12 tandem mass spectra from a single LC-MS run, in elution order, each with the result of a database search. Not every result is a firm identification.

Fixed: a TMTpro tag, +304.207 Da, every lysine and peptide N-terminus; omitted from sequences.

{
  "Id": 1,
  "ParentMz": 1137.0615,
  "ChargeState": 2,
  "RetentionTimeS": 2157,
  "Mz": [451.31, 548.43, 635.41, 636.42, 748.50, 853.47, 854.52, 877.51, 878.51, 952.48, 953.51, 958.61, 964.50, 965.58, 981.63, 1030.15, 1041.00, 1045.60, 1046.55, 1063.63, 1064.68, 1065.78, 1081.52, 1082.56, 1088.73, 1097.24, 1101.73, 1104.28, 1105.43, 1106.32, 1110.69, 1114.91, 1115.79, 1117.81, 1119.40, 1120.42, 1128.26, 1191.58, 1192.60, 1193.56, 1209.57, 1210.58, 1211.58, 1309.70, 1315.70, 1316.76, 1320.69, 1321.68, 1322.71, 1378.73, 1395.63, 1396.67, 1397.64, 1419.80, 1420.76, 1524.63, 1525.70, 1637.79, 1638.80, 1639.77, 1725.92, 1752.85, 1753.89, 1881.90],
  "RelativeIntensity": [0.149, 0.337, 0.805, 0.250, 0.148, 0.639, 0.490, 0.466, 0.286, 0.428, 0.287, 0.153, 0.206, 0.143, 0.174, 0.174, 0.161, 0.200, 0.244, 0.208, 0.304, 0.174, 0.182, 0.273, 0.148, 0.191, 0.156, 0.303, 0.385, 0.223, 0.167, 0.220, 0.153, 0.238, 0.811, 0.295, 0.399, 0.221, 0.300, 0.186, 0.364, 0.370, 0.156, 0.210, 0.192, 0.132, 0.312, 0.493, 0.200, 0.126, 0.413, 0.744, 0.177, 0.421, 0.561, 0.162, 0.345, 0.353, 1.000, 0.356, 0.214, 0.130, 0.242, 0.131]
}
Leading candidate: SQDLESVQEVGGSYWQR selected as M+1
Confidence: moderate
Other candidates: SQDLESVQ(deam)EVGGSYWQR, very low; SQDLESVQEVGGSYWQ(deam)R, very low
Matched peaks under the best match:
- 635.41: b3
- 636.42: b3 M+1
- 748.50: b4
- 853.47: y7
- 877.51: b5
- 878.51: b5 M+1
- 952.48: y8
- 953.51: y8 M+1
- 964.50: b6
- 965.58: b6 M+1
- 1045.60: b7-18
- 1046.55: b7-17
- 1063.63: b7
- 1081.52: y9
- 1191.58: b8 or y10-18
- 1192.60: y10-17
- 1193.56: y10-17 M+1
- 1209.57: y10
- 1320.69: b9
- 1378.73: y12-17
- 1395.63: y12
- 1419.80: b10
- 1524.63: y13
- 1637.79: y14
- 1752.85: y15

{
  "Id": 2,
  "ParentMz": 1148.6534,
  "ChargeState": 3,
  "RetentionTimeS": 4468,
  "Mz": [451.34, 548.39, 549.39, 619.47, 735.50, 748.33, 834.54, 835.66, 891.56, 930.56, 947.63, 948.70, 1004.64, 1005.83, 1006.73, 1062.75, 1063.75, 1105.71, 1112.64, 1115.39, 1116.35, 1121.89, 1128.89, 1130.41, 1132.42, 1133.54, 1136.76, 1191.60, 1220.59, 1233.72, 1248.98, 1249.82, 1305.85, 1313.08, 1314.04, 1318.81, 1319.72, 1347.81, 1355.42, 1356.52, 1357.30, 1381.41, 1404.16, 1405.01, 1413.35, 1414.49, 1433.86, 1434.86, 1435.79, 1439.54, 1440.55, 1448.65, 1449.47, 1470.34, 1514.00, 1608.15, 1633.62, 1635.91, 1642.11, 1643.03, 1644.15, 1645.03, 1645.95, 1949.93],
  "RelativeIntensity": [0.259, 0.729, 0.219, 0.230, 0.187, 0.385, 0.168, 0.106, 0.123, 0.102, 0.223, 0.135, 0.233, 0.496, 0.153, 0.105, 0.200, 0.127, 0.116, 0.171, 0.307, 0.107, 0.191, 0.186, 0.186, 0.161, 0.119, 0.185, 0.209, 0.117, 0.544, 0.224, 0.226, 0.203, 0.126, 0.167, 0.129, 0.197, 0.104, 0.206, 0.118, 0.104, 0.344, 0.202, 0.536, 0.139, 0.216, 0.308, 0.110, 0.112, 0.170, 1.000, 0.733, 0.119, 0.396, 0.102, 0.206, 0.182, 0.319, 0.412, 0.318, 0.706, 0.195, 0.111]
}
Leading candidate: ISTEVGITN(deam)VDLSTVDKDQSIAPK
Confidence: high
Other candidates: n/a
Matched peaks:
- 451.34: y1
- 548.39: y2
- 549.39: y2 M+1
- 619.47: y3
- 735.50: b4
- 748.33: y8^2
- 834.54: b5
- 835.66: b5 M+1
- 891.56: b6
- 930.56: y6-17
- 947.63: y6
- 948.70: y6 M+1
- 1004.64: b7
- 1005.83: y13^2
- 1062.75: y7
- 1105.71: b8
- 1112.64: y15^2
- 1191.60: b17^2
- 1220.59: y17^2 or b9
- 1248.98: b18^2
- 1305.85: y19^2
- 1313.08: b19^2
- 1347.81: b20-18^2
- 1355.42: y20^2
- 1413.35: b21^2
- 1434.86: b11
- 1435.79: b11 M+1
- 1448.65: b22^2
- 1470.34: y22^2
- 1514.00: y23^2
- 1949.93: b16

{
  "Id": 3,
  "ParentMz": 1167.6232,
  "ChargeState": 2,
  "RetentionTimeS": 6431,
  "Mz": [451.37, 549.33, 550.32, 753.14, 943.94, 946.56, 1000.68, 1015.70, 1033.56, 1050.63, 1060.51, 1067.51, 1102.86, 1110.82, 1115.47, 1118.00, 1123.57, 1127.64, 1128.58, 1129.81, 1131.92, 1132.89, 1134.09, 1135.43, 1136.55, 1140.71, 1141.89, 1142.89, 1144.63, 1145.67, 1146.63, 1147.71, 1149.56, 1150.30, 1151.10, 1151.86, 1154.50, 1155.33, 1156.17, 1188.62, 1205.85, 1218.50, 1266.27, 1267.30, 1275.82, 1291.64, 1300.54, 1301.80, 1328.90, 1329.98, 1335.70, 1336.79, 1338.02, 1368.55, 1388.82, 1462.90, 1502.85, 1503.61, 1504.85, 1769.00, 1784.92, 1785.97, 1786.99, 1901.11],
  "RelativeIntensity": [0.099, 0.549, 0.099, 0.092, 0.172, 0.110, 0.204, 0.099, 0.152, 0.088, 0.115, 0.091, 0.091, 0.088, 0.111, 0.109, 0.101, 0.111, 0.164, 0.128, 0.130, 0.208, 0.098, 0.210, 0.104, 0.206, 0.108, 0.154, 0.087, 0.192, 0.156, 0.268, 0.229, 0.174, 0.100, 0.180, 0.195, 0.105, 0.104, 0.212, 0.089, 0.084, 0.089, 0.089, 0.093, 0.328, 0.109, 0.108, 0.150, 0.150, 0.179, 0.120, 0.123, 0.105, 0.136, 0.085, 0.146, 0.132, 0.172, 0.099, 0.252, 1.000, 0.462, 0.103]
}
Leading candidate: EDPWNSITSGALTGAVLAAR selected as M+1
Confidence: moderate
Other candidates: n/a
Matched peaks:
- 549.33: b2
- 550.32: b2 M+1
- 946.56: b5
- 1015.70: b6-18
- 1033.56: b6
- 1128.58: b7-18
- 1462.90: b11
- 1784.92: y18

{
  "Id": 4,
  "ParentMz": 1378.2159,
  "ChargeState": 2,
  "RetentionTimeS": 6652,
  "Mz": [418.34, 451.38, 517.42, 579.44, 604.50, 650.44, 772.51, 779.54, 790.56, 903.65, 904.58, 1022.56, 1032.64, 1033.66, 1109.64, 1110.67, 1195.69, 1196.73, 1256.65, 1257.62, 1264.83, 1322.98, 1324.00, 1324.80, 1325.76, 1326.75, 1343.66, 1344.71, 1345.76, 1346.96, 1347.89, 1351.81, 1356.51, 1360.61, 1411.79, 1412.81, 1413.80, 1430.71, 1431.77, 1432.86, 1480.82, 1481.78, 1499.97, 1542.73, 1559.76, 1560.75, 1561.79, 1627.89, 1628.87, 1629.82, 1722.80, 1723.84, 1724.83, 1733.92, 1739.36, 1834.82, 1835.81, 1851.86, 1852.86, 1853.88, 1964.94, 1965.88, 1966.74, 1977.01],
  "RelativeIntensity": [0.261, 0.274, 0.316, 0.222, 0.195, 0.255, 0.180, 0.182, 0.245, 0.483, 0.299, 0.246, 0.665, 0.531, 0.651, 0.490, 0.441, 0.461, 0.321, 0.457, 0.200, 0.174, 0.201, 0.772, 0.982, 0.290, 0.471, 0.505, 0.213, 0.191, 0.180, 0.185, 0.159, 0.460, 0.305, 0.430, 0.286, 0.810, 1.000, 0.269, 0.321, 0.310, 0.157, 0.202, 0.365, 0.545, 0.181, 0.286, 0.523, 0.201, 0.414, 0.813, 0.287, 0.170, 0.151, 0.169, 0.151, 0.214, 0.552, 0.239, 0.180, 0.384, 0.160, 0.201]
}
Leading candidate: IVSWLEYESSFSNEEAQK selected as M+1
Confidence: very high
Other candidates: n/a
Matched peaks:
- 418.34: b1
- 451.38: y1
- 517.42: b2
- 579.44: y2
- 604.50: b3
- 650.44: y3
- 772.51: b4-18
- 779.54: y4
- 790.56: b4
- 903.65: b5
- 904.58: b5 M+1
- 1022.56: y6
- 1032.64: b6
- 1033.66: b6 M+1
- 1109.64: y7
- 1110.67: y7 M+1
- 1195.69: b7
- 1256.65: y8
- 1324.80: b8
- 1343.66: y9
- 1411.79: b9
- 1430.71: y10
- 1480.82: b10-18
- 1481.78: b10-18 M+1
- 1542.73: y11-17
- 1559.76: y11
- 1627.89: b11-18
- 1722.80: y12
- 1834.82: y13-17
- 1835.81: y13-17 M+1
- 1851.86: y13
- 1964.94: y14

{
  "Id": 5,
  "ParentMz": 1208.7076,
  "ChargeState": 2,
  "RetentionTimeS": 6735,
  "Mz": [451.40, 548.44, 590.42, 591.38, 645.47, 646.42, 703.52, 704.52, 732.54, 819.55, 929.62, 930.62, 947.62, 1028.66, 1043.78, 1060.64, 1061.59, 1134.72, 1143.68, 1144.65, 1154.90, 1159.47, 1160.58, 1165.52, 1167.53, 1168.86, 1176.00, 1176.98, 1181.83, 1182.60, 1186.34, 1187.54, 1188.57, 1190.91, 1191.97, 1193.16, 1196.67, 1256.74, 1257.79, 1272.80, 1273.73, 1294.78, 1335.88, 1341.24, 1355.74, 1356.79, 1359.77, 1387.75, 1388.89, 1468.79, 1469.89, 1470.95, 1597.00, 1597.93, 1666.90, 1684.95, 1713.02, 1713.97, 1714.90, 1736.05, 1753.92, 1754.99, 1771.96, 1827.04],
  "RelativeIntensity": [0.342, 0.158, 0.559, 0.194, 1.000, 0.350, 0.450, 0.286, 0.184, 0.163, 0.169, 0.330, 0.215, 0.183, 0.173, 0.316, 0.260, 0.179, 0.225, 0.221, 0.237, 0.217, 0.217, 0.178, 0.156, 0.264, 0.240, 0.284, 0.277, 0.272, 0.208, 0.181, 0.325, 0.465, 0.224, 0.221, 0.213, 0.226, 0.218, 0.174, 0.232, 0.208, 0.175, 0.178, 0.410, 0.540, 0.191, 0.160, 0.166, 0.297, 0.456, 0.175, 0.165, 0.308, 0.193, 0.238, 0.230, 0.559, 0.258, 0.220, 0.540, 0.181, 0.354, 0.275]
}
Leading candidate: GLDIPEVDLVIQ(deam)SSPPK
Confidence: low
Other candidates: GLDIPEVDLVIQSSPPK selected as M+1, very low
Matched peaks under the best match:
- 451.40: y1
- 548.44: y2
- 590.42: b3
- 591.38: b3 M+1
- 645.47: y3
- 646.42: y3 M+1
- 703.52: b4
- 732.54: y4
- 819.55: y5
- 929.62: b6
- 1028.66: b7
- 1061.59: y7
- 1143.68: b8 or y8-17
- 1256.74: b9
- 1257.79: b9 M+1
- 1273.73: y9
- 1355.74: b10
- 1388.89: y10
- 1468.79: b11
- 1597.93: b12
- 1666.90: b13-18
- 1684.95: b13
- 1713.97: y13
- 1714.90: y13 M+1
- 1753.92: b14-18
- 1771.96: b14
- 1827.04: y14

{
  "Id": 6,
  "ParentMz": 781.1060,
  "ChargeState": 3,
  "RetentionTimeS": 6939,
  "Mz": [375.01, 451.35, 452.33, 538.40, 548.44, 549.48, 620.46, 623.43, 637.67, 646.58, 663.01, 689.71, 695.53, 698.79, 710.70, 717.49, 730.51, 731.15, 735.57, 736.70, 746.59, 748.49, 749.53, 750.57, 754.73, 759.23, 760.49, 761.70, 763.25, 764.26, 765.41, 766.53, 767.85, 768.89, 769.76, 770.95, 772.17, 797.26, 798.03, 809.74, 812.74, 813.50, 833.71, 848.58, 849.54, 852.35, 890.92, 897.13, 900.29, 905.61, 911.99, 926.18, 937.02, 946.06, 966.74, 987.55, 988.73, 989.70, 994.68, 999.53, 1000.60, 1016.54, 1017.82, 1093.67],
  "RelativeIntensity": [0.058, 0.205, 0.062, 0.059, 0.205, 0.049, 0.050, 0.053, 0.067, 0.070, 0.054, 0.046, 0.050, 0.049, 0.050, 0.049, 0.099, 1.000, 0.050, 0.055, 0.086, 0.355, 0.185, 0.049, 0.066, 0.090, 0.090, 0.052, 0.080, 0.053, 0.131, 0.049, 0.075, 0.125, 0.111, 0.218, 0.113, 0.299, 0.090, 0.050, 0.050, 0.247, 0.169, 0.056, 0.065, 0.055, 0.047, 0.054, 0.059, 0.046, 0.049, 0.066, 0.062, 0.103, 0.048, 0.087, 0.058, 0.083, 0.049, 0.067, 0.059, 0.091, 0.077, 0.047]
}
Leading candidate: FYVADVYTDLTPLSK selected as M+1
Confidence: very high
Other candidates: n/a
Matched peaks:
- 451.35: y1
- 538.40: y2
- 730.51: y4-18
- 746.59: b10^2
- 748.49: y4
- 749.53: y4 M+1
- 797.26: b11^2
- 849.54: y5
- 999.53: b6

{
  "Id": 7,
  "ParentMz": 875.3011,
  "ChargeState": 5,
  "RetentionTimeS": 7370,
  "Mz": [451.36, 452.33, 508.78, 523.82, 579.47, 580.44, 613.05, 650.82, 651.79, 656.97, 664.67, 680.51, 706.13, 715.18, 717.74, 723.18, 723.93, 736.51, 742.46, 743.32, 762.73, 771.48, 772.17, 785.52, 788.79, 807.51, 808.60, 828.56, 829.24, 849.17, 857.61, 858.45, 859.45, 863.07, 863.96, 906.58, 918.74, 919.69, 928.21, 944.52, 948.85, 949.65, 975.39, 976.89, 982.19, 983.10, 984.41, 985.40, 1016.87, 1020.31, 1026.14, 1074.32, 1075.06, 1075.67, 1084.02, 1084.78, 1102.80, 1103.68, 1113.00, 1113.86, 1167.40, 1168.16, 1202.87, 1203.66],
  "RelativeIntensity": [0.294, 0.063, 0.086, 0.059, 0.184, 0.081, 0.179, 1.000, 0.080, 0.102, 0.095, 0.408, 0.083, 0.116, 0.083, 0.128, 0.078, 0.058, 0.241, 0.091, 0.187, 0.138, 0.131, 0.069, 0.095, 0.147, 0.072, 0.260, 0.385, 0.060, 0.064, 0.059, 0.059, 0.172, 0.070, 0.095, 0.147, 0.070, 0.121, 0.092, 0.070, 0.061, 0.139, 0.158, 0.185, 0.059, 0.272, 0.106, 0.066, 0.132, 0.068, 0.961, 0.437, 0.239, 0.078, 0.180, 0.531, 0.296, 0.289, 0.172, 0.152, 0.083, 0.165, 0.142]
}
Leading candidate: KPVLPALTINPTIAEGPSPTSEGASEANLVDLQK selected as M+2
Confidence: low
Other candidates: KPVLPALTIN(deam)PTIAEGPSPTSEGASEANLVDLQK selected as M+1, very low
Matched peaks under the best match:
- 451.36: y1
- 452.33: y1 M+1
- 523.82: b4^2
- 579.47: y2
- 580.44: y2 M+1
- 664.67: b7^2
- 715.18: b8^2
- 771.48: b9^2
- 807.51: y4
- 808.60: y4 M+1
- 828.56: b10^2
- 906.58: y5
- 982.19: y16^2
- 984.41: b13^2
- 1074.32: y18^2
- 1102.80: y19^2
- 1113.00: b16^2
- 1167.40: y20^2
- 1202.87: y21^2

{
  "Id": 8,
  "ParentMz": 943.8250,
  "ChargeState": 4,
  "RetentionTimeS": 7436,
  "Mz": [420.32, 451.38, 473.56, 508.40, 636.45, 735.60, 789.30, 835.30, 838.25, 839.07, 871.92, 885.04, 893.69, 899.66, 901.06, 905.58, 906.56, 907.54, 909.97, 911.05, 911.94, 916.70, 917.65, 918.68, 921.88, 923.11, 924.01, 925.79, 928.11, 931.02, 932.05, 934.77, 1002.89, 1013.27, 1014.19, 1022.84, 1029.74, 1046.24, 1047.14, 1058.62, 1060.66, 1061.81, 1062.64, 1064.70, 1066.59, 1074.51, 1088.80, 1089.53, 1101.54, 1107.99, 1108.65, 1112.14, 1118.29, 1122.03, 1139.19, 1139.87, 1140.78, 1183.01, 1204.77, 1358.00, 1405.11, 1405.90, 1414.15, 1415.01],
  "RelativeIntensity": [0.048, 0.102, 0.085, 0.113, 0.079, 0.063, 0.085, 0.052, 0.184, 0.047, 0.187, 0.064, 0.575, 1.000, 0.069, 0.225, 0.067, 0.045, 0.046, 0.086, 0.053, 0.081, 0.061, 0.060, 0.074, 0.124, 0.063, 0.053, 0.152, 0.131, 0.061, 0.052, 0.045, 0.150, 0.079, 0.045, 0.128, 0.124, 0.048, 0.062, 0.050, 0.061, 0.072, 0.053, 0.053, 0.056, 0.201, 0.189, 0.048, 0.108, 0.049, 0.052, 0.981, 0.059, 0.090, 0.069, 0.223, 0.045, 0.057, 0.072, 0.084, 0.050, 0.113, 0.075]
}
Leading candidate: KQEIEKPVAVSELFTTLPIVQGK selected as M+1
Confidence: high
Other candidates: KQ(deam)EIEKPVAVSELFTTLPIVQGK, very low
Matched peaks under the best match:
- 451.38: y1
- 473.56: y6^2
- 508.40: y2
- 636.45: y3
- 735.60: y4
- 789.30: b13^3
- 838.25: b14^3
- 871.92: b15^3
- 905.58: b16^3
- 1013.27: b19^3
- 1046.24: b20^3
- 1058.62: y7
- 1061.81: b11^2
- 1088.80: b21^3
- 1107.99: b22^3 or b4
- 1183.01: b13^2
- 1405.11: b17-18^2
- 1414.15: b17^2

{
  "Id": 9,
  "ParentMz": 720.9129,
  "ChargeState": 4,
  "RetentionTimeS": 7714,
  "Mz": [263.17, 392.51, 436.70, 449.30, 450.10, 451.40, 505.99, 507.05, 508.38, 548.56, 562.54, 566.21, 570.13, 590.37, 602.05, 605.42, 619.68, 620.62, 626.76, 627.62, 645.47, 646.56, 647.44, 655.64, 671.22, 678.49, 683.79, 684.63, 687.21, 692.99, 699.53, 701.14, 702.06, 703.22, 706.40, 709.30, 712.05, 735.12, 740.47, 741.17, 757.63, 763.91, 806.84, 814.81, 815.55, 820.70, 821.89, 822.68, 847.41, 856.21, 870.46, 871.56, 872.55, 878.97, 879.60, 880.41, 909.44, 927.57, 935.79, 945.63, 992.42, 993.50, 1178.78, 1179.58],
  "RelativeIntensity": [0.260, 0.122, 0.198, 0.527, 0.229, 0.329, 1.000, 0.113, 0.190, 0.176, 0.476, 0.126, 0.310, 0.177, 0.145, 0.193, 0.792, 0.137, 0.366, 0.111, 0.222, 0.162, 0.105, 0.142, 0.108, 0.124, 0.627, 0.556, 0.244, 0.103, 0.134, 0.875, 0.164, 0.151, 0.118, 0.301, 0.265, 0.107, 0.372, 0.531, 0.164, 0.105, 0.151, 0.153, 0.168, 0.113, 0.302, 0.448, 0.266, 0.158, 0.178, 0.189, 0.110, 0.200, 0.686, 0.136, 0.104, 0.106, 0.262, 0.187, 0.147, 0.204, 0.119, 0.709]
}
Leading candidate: YHYELLNYIDLPVLAIHGK selected as M+1
Confidence: high
Other candidates: YHYELLN(deam)YIDLPVLAIHGK, very low
Matched peaks under the best match:
- 449.30: b4^2
- 451.40: y1
- 505.99: b5^2
- 508.38: y2
- 548.56: y12^3
- 562.54: b6^2
- 570.13: y8^2
- 605.42: b2
- 619.68: b7^2
- 626.76: y9^2
- 645.47: y3
- 683.79: y10^2
- 701.14: b8^2
- 757.63: b9^2
- 814.81: b10^2
- 821.89: y12^2
- 871.56: b11^2
- 878.97: y13^2
- 935.79: y14^2
- 992.42: y15^2 or b5-18

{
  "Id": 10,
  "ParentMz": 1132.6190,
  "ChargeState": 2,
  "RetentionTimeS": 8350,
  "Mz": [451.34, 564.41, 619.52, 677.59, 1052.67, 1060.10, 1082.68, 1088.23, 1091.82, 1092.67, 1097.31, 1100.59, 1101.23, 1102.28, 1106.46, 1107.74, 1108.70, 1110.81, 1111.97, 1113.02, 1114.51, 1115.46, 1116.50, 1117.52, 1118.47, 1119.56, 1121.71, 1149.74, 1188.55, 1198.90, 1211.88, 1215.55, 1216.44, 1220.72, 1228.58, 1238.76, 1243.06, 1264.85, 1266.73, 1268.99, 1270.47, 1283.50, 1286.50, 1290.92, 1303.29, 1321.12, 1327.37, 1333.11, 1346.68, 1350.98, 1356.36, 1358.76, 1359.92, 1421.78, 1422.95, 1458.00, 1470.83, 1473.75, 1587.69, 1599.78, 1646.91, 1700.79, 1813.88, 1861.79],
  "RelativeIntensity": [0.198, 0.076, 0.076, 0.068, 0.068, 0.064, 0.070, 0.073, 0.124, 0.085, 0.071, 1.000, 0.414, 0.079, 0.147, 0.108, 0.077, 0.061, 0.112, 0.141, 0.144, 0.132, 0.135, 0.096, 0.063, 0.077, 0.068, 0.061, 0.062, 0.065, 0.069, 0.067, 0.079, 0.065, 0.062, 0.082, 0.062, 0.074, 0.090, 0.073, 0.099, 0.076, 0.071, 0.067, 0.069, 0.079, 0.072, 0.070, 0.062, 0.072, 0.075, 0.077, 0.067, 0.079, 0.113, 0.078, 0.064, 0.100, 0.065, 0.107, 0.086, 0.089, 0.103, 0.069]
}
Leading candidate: FM(ox)Q(deam)DASDVMQLLLK
Confidence: low
Other candidates: FM(ox)QDASDVMQ(deam)LLLK, very low
Matched peaks under the best match:
- 451.34: y1
- 564.41: y2
- 677.59: y3
- 1116.50: b7
- 1117.52: b7 M+1
- 1215.55: b8
- 1346.68: b9
- 1421.78: y10
- 1587.69: b11
- 1700.79: b12
- 1813.88: b13

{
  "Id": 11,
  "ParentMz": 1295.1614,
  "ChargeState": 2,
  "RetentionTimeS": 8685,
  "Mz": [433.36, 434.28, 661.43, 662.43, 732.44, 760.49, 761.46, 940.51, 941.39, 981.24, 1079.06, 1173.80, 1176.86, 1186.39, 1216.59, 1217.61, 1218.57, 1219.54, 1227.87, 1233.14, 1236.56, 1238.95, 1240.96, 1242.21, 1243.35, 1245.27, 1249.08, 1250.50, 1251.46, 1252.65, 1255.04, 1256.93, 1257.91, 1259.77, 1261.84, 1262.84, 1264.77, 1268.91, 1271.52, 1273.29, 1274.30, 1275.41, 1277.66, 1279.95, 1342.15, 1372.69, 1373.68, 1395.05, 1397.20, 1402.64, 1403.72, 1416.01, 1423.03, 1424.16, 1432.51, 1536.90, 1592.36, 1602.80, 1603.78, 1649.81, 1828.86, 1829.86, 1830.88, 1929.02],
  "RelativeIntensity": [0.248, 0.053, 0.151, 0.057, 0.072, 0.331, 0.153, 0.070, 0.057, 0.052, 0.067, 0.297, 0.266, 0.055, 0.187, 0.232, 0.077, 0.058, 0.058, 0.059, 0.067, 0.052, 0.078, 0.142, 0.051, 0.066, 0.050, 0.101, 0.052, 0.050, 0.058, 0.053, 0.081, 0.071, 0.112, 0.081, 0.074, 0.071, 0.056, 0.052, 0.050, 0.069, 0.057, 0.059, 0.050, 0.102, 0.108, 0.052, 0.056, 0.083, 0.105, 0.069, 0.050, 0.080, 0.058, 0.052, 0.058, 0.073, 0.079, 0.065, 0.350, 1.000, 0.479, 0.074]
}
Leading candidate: QPMVPESLADYITAAYVEMR selected as M+1
Confidence: high
Other candidates: n/a
Matched peaks:
- 433.36: b1
- 434.28: b1 M+1
- 661.43: b3
- 662.43: b3 M+1
- 732.44: a4
- 760.49: b4
- 761.46: b4 M+1
- 940.51: y8
- 1216.59: y10
- 1372.69: b10
- 1373.68: b10 M+1
- 1402.64: y12
- 1602.80: y14
- 1603.78: y14 M+1
- 1828.86: y16

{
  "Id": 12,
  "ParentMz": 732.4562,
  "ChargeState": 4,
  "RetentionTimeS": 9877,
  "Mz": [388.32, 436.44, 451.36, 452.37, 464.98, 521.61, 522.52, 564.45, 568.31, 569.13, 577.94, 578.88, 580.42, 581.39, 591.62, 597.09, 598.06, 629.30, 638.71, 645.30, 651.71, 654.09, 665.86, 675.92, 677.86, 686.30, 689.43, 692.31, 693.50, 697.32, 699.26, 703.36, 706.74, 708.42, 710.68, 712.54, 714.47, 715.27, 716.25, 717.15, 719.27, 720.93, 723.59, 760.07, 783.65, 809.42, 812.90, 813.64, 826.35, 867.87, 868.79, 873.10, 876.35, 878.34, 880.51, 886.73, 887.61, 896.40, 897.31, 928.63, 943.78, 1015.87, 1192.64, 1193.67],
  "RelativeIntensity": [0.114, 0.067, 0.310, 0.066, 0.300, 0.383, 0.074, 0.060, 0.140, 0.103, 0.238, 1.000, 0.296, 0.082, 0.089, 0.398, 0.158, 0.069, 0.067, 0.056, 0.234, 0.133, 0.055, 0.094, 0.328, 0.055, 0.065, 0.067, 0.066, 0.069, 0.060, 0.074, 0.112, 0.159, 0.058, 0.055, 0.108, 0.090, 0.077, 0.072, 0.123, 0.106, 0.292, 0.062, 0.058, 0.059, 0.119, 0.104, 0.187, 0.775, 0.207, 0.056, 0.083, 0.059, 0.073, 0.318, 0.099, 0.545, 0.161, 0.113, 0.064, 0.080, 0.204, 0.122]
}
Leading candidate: LLNILGLIFKGPAASTQEK selected as M+1
Confidence: very high
Other candidates: n/a
Matched peaks:
- 451.36: y1
- 452.37: y1 M+1
- 464.98: b6^2
- 568.31: y8^2
- 577.94: b8^2
- 580.42: y2
- 581.39: y2 M+1
- 591.62: y11^3
- 597.09: y9^2
- 645.30: b3
- 651.71: b9^2
- 708.42: y3
- 723.59: y15^3
- 809.42: y4
- 812.90: y10^2
- 867.87: b10^2
- 886.73: y11^2
- 896.40: y5
- 897.31: y5 M+1
- 928.63: b6
- 1015.87: b14^2
- 1192.64: y9
- 1193.67: y9 M+1

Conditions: Derived from Homo sapiens. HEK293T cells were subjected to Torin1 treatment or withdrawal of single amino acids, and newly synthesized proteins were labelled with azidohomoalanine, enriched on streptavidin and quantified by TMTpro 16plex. Recorded for this sample: strain: HEK293T; material: cultured cells; extract: AHA-labelled newly synthesized proteins, streptavidin enrichment. The digestion used trypsin. MS/MS on Orbitrap Fusion Lumos, fragmentation by CID. Fragment masses are of low resolution, good to about 0.5 m/z.